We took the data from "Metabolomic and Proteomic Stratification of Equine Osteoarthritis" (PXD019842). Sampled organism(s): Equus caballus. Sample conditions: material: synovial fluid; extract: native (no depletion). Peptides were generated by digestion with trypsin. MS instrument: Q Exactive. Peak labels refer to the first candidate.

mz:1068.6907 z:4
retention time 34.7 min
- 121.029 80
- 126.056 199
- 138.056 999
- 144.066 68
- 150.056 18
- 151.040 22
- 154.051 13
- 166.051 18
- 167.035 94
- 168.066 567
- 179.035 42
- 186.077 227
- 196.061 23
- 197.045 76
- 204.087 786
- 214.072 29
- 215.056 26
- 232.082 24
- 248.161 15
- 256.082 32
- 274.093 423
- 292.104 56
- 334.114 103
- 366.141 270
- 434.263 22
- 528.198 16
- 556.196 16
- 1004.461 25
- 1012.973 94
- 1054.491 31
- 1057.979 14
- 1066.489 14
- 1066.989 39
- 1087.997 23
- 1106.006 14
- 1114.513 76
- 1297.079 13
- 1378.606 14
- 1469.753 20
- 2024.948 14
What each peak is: -
Proposed peptide: unassigned
Observed mass: 4270.734 Da